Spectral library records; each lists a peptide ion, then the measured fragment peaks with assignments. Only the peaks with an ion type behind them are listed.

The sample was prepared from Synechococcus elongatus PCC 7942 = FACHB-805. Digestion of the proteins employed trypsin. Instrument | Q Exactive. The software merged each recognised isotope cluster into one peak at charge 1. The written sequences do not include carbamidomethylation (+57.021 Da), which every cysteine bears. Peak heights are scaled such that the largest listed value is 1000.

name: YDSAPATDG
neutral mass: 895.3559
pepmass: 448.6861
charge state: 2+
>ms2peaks
[136.076,1000] = imm Y
[141.102,74] = int AP-CO
[169.097,153] = int AP
[173.056,155] = y2-H2O+
[189.087,54] = int TD-CO
[191.066,274] = y2+
[217.082,139] = int TD
[251.103,66] = a2+
[252.134,148] = int PAT-H2O
[270.145,82] = int PAT
[274.103,46] = y3-H2O+
[279.098,146] = b2+
[292.114,36] = y3+
[348.119,125] = b3-H2O+
[366.129,54] = b3+
[385.172,35] = int PATD
[419.157,69] = b4-H2O+
[437.166,77] = b4+
[442.193,121] = y5-H2O+
[534.219,40] = b5+
END
Estimated confidence: 0.99

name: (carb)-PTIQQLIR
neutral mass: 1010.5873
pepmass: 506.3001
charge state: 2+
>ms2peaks
[113.071,284] = a1+
[141.066,218] = b1+
[158.092,37] = y1-NH3+
[175.118,365] = y1+
[214.118,73] = a2+
[224.102,416] = b2-H2O+
[242.113,369] = b2+
[242.148,36] = int IQ
[257.124,48] = int QQ
[271.175,44] = y2-NH3+
[288.202,194] = y2+
[337.186,164] = b3-H2O+
[355.196,30] = b3+
[370.207,59] = int IQQ
[401.286,127] = y3+
[512.320,39] = y4-NH3+
[529.344,345] = y4+
[640.378,183] = y5-NH3+
[657.402,1000] = y5+
[770.485,355] = y6+
[871.533,247] = y7+
END
Estimated confidence: 0.85

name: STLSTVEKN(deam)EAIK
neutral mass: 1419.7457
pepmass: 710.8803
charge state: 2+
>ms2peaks
[129.102,671] = y1-H2O+
[130.086,453] = y1-NH3+
[147.113,864] = y1+
[161.092,417] = a2+
[171.076,350] = b2-H2O+
[189.087,777] = b2+
[260.197,96] = y2+
[284.160,1000] = b3-H2O+
[331.235,114] = y3+
[703.402,250] = y6+
[832.444,312] = y7+
[931.518,151] = y8+
[1119.588,659] = y10+
END
Estimated confidence: 0.95

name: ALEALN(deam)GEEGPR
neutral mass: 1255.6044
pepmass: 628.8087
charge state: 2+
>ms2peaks
[157.134,1000] = a2+
[173.093,35] = int EA-CO
[175.119,119] = y1+
[185.128,907] = b2+
[201.087,181] = int EA
[243.134,39] = int LE
[296.160,56] = b3-H2O+
[312.169,54] = y3-NH3+
[314.170,353] = b3+
[329.192,201] = y3+
[385.208,124] = b4+
[458.236,57] = y4+
[644.300,305] = y6+
[742.305,79] = y7-NH3+
[759.325,925] = y7+
[872.406,383] = y8+
[943.452,204] = y9+
[1072.481,252] = y10+
END
Estimated confidence: 0.99

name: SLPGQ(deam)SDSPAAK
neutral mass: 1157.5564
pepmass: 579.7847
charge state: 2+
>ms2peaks
[127.086,187] = int PG-CO
[129.102,436] = y1-H2O+
[130.086,212] = y1-NH3+
[141.102,127] = int PA-CO
[147.113,353] = y1+
[155.082,505] = int PG
[169.097,157] = int PA
[173.128,1000] = a2+
[201.124,180] = b2+
[218.150,114] = y2+
[240.134,112] = int PAA
[256.129,114] = int SPA
[268.167,71] = int LPG
[284.123,259] = int PGQ(deam)
[371.157,111] = int PGQ(deam)S
[386.239,332] = y4+
[473.273,301] = y5+
[486.183,116] = int PGQ(deam)SD
[675.333,266] = y7+
[804.377,176] = y8+
[861.396,817] = y9+
[958.452,412] = y10+
END
Estimated confidence: 0.99

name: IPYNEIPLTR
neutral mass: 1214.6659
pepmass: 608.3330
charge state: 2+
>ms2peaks
[136.075,685] = imm Y
[175.119,558] = y1+
[183.150,317] = a2+
[211.144,503] = b2+
[486.302,1000] = y4+
[599.385,472] = y5+
[842.479,489] = y7+
[1005.539,885] = y8+
END
Estimated confidence: 0.90